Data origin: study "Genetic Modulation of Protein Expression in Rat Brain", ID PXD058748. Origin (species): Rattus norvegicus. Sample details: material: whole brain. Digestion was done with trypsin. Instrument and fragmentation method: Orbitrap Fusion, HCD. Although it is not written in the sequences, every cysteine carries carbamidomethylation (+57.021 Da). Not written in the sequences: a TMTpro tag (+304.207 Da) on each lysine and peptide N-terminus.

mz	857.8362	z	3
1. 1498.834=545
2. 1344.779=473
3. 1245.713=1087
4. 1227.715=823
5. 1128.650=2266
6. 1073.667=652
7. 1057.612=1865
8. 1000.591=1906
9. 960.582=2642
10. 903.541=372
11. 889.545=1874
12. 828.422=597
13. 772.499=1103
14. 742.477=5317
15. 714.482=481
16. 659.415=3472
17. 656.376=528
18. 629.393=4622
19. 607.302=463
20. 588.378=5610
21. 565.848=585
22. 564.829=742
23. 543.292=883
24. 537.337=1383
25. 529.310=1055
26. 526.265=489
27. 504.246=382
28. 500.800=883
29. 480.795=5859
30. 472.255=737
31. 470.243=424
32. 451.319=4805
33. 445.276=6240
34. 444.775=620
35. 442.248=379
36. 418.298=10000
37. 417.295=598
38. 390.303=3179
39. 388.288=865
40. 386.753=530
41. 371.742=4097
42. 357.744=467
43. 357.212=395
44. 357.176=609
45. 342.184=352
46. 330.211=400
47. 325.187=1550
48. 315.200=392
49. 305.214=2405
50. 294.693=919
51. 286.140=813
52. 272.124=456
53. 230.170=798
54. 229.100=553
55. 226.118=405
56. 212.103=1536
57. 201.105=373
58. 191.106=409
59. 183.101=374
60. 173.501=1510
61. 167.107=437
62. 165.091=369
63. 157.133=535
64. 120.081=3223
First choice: IPNIFAIGDVVAGPMLAHK
Certainty: 0.99
Close rivals: none
Mods: only the fixed ones; Chemical formula: C107[13C]14H197N25[15N]4O29S; Calculated mass: 2570.4904 Da; Share of listed intensity explained: 72%; Backbone bonds with an ion: 16 of 18; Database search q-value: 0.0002; Protein match: Dihydrolipoyl dehydrogenase, mitochondrial (Dld, Q6P6R2); Position in protein: 347-365; Organism: Rattus norvegicus; Neutral mass: 2570.487 Da; Order not fixed by the main ion series: P2-N3, G8-D9
Annotation:
* 451.319 = y1
* 588.378 = y2
* 294.693 = y2^2
* 659.415 = y3
* 330.211 = y3^2
* 772.499 = y4
* 386.753 = y4^2
* 903.541 = y5
* 1000.591 = y6
* 500.800 = y6^2
* 1057.612 = y7
* 529.310 = y7^2
* 1128.650 = y8
* 564.829 = y8^2
* 1227.715 = y9
* 1498.834 = y12
* 418.298 = b1
* 629.393 = b3
* 742.477 = b4
* 889.545 = b5
* 960.582 = b6
* 1073.667 = b7
* 1245.713 = b9
* 1344.779 = b10
* 390.303 = a1
* 714.482 = a4
* 201.105 = PM-CO internal
* 212.103 = PN internal
* 226.118 = AGP internal
* 229.100 = PM internal
* 272.124 = GDV internal
* 286.140 = IGD internal
* 325.187 = PNI internal
* 342.184 = PML internal
* 357.176 = AIGD internal
* 472.255 = PNIF internal
* 543.292 = PNIFA internal
* 656.376 = PNIFAI internal
* 120.081 = immonium F
* 305.214 = cleaved tag